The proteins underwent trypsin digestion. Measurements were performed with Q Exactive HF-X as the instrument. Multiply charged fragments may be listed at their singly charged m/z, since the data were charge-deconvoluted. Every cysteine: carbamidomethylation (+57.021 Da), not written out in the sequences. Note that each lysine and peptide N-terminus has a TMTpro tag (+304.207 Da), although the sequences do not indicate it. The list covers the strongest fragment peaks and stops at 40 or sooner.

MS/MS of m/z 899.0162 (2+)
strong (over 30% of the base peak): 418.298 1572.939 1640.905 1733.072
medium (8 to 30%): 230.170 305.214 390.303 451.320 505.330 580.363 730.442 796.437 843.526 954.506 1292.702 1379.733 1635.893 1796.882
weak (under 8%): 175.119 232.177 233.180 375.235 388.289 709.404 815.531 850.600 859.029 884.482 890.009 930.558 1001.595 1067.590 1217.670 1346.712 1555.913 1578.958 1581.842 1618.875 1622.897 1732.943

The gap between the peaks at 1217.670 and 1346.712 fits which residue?
With a residue mass of 129.043, glutamate (E) matches the gap of 129.042.

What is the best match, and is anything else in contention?
ISPQISASEEK
Assignment confidence: confident

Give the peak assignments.
451.320: y1 +K; 580.363: y2 +E; 709.404: y3 +E; 796.437: y4 +S; 954.506: y6 +SA; 1067.590: y7 +I; 1292.702: y9 +PQ; 1379.733: y10 +S; 418.298: b1 +I; 505.330: b2 +S; 730.442: b4 +PQ; 843.526: b5 +I; 930.558: b6 +S; 1001.595: b7 +A; 1217.670: b9 +SE; 1346.712: b10 +E; 390.303: a1; 815.531: a5; 890.009: parent-18^2; 305.214: intact tag

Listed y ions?
y1, y2, y3, y4, y6, y7, y9 and y10.

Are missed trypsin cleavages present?
None present.

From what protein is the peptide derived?
Protein LYRIC (MTDH, A0A9F2WHS1), residues 319 to 329.

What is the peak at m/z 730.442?
The peak at m/z 730.442 is b4: the first 4 residues (ISPQ), charge 1+.